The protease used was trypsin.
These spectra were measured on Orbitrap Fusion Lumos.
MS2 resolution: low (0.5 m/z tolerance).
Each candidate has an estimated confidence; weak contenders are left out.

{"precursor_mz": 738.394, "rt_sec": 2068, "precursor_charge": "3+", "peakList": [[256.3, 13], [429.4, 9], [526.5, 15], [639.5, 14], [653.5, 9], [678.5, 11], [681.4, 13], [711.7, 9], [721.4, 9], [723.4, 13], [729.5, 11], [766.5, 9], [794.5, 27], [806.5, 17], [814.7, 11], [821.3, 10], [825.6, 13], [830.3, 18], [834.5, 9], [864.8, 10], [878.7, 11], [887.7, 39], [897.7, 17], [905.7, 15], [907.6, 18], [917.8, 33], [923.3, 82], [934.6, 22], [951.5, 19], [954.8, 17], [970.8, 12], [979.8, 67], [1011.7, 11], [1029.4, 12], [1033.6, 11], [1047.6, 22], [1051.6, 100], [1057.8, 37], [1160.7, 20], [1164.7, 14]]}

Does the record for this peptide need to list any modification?
No, there is none to report.

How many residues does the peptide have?
Its length is 22 residues.

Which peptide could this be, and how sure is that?
VGVLADLEDHIPESVAGHGVAK, 90%

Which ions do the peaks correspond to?
1051.6 y11, 923.3 y18++, 979.8 y19++, 887.7 y17++, 1057.8 y21++, 830.3 y16++, 954.8 y10, 526.5 y11++, 1164.7 y12, 639.5 y7, 256.3 b3, 825.6 y9, 970.8 y19-H2O++, 1029.4 y20++, 878.7 y17-H2O++, 729.5 b14-H2O++, 814.7 b16-H2O++, 821.3 y16-H2O++, 653.5 y19+++

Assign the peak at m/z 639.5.
The annotation at m/z 639.5 is y7, which stands for the last 7 residues (AGHGVAK), charge 1+.

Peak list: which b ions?
b3.

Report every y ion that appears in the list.
y7, y9, y10, y11, y12, y16, y17, y18, y19, y20 and y21.